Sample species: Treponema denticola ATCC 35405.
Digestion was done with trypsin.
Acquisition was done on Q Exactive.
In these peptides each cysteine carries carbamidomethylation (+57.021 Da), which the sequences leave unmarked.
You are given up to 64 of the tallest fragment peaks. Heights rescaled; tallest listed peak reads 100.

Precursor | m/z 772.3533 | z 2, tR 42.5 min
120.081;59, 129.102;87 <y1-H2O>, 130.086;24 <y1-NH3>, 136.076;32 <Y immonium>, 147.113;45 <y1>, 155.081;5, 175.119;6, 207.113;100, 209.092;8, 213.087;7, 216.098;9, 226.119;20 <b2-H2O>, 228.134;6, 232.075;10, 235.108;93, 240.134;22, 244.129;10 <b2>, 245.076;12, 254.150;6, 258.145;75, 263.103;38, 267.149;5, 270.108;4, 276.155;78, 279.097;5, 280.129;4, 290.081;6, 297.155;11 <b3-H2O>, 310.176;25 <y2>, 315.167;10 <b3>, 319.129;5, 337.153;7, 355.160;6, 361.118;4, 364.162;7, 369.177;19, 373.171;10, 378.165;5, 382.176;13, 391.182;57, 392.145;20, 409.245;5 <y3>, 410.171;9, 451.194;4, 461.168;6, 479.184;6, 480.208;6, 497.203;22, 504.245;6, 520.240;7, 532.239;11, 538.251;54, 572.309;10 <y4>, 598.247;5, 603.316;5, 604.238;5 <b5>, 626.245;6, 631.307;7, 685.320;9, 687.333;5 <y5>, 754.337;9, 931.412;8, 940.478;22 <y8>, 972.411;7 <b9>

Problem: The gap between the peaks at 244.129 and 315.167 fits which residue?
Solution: The gap is 71.038, which matches alanine (A), residue mass 71.037.

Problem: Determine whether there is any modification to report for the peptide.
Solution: None to report.

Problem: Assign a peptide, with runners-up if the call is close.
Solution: DKACEPGVDYVYK
Assignment confidence: 90%

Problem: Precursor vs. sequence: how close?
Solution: theoretical_mz=772.3585; error=-6.7 ppm.